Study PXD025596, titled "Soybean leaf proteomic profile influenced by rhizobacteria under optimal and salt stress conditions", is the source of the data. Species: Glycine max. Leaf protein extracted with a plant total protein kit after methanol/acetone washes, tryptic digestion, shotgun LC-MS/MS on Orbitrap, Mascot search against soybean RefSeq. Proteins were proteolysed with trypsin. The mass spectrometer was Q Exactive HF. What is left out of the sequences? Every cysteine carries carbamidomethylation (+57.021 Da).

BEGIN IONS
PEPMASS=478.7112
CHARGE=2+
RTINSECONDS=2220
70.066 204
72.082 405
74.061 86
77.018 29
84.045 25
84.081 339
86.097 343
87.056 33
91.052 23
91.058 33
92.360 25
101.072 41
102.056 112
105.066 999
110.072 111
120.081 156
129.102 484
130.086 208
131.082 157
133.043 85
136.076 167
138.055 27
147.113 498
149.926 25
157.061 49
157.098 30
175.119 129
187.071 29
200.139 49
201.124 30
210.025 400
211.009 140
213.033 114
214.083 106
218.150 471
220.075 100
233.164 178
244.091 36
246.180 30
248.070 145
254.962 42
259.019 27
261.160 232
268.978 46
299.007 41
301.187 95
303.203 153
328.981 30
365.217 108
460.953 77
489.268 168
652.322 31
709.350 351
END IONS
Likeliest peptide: SCGYGEGVK - confident
Monoisotopic mass: 955.4069 Da; Matched intensity: 41%; Cleavages seen: 6 of 8; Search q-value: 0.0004; From protein: Long-chain-fatty-acid--CoA ligase (LOC100814965, I1JAD1); Position in protein: 97-105; Species: Glycine max; Residues the ladder does not order: S1-C2, G5-E6
Explained peaks:
- 147.11: y1
- 246.18: y2
- 303.20: y3
- 489.27: y5
- 652.32: y6
- 709.35: y7
- 248.07: b2
- 129.10: y1-H2O
- 130.09: y1-NH3
- 220.08: a2
- 244.09: int. GEG
- 72.08: Imm-V
- 84.05: Imm-E-H2O
- 84.08: Imm-K-NH3
- 102.06: Imm-E
- 133.04: Imm-C(cam)
- 136.08: Imm-Y